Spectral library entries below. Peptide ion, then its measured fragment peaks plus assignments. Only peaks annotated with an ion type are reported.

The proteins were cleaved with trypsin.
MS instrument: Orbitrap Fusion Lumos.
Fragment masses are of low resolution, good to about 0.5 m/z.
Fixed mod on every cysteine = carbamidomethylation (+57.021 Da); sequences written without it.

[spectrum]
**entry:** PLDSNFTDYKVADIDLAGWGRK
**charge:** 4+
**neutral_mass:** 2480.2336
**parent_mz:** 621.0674
Ion m/z | I [%] | ion
--- | --- | ---
848.16 | 100 | b15(2+)
603.37 | 89 | y5
674.41 | 80 | y6
758.01 | 45 | y20(3+)
651.11 | 42 | y12(2+)
904.67 | 38 | y16(2+) or b16(2+)
734.09 | 29 | b13(2+)
890.41 | 28 | b8
795.65 | 27 | y21(3+)
787.44 | 26 | y7
902.51 | 22 | y8
546.37 | 22 | y4
715.10 | 20 | y13(2+)
394.45 | 19 | y7(2+)
854.42 | 18 | y15(2+)
183.18 | 18 | a2
337.83 | 17 | y6(2+) or b6(2+)
302.26 | 16 | y5(2+)
601.56 | 16 | y11(2+)
790.46 | 15 | b14(2+)
641.07 | 15 | b11(2+)
676.54 | 15 | b12(2+)
531.61 | 14 | y14(3+)
1201.71 | 12 | y11
527.31 | 12 | b5
1035.40 | 11 | y18(2+) or b9-H2O
508.39 | 11 | y9(2+)
1053.50 | 11 | b9
690.58 | 10 | y18(3+)
360.30 | 10 | y3
1130.73 | 9 | y10
1078.74 | 9 | y19(2+)
326.27 | 9 | b3
211.16 | 9 | b2
839.15 | 8 | b15-H2O(2+)
724.83 | 8 | b13-H2O(2+)
1280.68 | 7 | b11
719.62 | 7 | y19(3+)
1300.80 | 7 | y12
1015.59 | 7 | y9
Confidence: secure, 99%